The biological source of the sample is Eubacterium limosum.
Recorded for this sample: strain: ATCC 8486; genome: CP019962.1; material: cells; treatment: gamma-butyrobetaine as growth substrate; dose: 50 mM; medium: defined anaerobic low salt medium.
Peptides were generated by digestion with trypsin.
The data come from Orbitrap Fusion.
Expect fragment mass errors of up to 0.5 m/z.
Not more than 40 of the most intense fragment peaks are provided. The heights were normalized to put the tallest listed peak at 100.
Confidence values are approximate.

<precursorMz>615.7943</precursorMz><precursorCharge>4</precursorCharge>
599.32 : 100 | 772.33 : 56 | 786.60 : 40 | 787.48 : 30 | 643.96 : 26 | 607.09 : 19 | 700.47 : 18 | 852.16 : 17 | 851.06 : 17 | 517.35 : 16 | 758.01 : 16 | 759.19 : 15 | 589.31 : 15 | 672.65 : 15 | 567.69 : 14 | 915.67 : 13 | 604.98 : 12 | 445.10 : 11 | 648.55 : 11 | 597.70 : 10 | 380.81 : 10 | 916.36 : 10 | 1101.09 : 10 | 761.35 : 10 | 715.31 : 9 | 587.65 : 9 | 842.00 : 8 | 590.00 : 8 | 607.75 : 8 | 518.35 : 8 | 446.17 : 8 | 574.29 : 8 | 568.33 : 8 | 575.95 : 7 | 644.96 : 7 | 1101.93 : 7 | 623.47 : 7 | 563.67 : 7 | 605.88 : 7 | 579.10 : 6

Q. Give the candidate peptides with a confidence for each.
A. IC[Carbamidomethyl]DGQGEEGDIERLEELAEGIK (confidence 99%)

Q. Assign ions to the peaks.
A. 786.60 y14^2+ | 643.96 y11^2+ | 700.47 y12^2+ | 851.06 y15^2+ | 517.35 y5 | 758.01 y13^2+ | 672.65 y18^3+ | 915.67 y16^2+ | 916.36 b16^2+ | 1101.09 b20^2+ | 587.65 b11^2+ | 574.29 b5

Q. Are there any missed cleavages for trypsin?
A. 1: after R13.